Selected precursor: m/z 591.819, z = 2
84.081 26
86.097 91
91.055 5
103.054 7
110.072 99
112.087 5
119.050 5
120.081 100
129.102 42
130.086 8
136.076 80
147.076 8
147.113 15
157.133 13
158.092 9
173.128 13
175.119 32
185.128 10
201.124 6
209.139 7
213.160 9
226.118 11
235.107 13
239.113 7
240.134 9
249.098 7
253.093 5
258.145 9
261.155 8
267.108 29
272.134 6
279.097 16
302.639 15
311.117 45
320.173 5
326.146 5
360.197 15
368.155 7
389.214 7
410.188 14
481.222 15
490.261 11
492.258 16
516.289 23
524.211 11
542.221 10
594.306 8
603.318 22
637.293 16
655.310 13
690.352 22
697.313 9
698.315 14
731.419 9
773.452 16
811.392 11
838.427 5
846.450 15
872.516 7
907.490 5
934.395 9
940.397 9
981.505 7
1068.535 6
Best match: [Acetyl]-MHVAIVTGANK (almost certain, 99%)
Modifications: acetylation on the N-terminus | Chemical formula: C51H87N15O15S | Calculated monoisotopic mass: 1181.6227 Da | Backbone bonds with an ion: 8 of 10 | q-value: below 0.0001 | Source protein: carbonyl reductase (NADPH) (EmuJ_000113500, A0A087VYH2) | Organism: Echinococcus multilocularis | Observed mass: 1181.623 Da | Order taken from the database: M1-H2, G8-A9
Fragment matches: H immonium = 110.07, L/I immonium = 86.10, b2 = 311.12, y1-H2O = 129.10, K-NH3 immonium = 84.08, y8 = 773.45, y1 = 147.11, b4 = 481.22, b3 = 410.19, y5 = 490.26, VTG-H2O internal = 240.13, VTG internal = 258.15, y1-NH3 = 130.09, b5 = 594.31, y2 = 261.16, y9 = 872.52, y4 = 389.21

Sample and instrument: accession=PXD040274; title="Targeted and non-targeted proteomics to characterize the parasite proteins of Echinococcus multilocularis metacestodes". The sample material stems from Echinococcus multilocularis. Experimental condition: material: metacestode vesicle tissue; method: nanoLC C18, Q Exactive, data-dependent label-free. Protein cleavage by trypsin. Tandem mass spectra were obtained by HCD.